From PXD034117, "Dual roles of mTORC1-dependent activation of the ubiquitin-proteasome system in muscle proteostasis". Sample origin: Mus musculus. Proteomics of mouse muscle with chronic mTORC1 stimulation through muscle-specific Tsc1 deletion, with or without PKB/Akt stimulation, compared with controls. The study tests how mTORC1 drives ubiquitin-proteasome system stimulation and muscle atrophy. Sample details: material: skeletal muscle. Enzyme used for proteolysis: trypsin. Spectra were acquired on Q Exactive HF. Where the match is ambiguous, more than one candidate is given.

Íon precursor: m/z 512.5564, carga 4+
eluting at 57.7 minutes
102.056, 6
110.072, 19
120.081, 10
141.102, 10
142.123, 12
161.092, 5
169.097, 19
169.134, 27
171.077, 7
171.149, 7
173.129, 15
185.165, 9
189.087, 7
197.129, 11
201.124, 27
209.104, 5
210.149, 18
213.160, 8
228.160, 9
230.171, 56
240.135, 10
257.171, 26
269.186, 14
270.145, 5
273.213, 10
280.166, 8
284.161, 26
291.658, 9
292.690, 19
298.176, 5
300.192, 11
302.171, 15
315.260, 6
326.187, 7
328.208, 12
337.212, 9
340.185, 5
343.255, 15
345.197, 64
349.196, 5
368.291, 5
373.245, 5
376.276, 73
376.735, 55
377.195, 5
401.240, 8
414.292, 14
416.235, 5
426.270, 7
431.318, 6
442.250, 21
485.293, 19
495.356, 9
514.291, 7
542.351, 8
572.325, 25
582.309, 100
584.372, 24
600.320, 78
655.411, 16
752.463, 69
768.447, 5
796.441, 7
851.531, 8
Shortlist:
  (+229.16)-DPASPVTSLVVPAAHK(+229.16) (confidence 0.99)
Modified residues: a TMT 6/10/11-plex tag on the N-terminus and a TMT 6/10/11-plex tag on K16 | Elemental formula: C87[13C]8H157N21[15N]2O26 | Calculated monoisotopic mass: 2046.1879 Da | Mass error: +4.2 ppm | Bonds covered: 10 of 15 | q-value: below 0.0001 | Protein: Nascent polypeptide-associated complex subunit alpha, muscle-specific form (Naca, P70670) | Taxon: Mus musculus | Neutral mass: 2046.196 Da | Order taken from the database: A3-S4, P5-V6, T7-V10
Fragment matches: y1 (376.276), y2++ (257.171), y3 (584.372), y3++ (292.690), y4 (655.411), y4++ (328.208), y5 (752.463), y5++ (376.735), y6 (851.531), y6++ (426.270), b1 (345.197), b2 (442.250), b4 (600.320), b6 (796.441), b4-H2O (582.309), a3 (485.293), a4 (572.325), a6 (768.447), int(PA-CO) (141.102), int(TS-CO) (161.092), int(PA) (169.097), int(PV-CO) (169.134), int(TS-H2O) (171.077), int(VT-CO) (173.129), int(LV-CO) (185.165), int(TS) (189.087), int(PV) (197.129), int(VT) (201.124), int(AH) (209.104), int(LV) (213.160), int(PAA) (240.135), int(PVT-H2O) (280.166), int(SPV) (284.161), int(PVT) (298.176), int(SLV) (300.192), int(TSL) (302.171), int(PAAH) (377.195), int(VTSL) (401.240), H immonium (110.072), tag ion (230.171)